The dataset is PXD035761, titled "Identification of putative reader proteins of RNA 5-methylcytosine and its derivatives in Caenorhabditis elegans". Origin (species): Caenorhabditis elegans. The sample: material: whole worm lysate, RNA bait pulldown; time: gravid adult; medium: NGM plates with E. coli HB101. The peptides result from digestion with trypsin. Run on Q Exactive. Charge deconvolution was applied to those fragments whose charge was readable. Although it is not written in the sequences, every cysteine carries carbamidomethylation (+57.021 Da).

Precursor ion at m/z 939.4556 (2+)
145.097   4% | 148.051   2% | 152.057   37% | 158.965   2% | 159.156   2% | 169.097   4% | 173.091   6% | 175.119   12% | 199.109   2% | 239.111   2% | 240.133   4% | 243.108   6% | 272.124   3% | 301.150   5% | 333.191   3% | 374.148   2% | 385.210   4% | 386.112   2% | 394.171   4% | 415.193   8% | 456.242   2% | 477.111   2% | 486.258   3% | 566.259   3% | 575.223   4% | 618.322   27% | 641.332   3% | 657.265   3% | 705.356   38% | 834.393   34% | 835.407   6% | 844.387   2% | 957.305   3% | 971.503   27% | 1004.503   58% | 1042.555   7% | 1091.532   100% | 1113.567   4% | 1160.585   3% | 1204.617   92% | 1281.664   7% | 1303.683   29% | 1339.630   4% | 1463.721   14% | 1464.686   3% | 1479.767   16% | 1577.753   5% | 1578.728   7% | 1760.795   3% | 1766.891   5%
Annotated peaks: {"145.097": "a2", "173.091": "b2", "175.119": "y1", "243.108": "internal QN", "272.124": "internal SPS", "301.150": "b3", "333.191": "y3", "374.148": "internal NCV", "415.193": "b4", "575.223": "b5", "618.322": "y6", "657.265": "b6-NH3", "705.356": "y7", "834.393": "y8", "1004.503": "y10", "1091.532": "y11", "1204.617": "y12", "1303.683": "y13", "1339.630": "b13-H2O", "1463.721": "y14", "1577.753": "y15"}
First choice: TAQNCVLSGIESPSTSAR
ID confidence: 99%
PTMs: only the fixed ones | Molecular formula: C75H128N24O30S | Intensity explained: 73% | Cleavages seen: 12 of 17 | Protein match: TOG domain-containing protein (gcn-1, B3CJ34) | Protein's organism: Caenorhabditis elegans | Precursor neutral mass: 1876.897 Da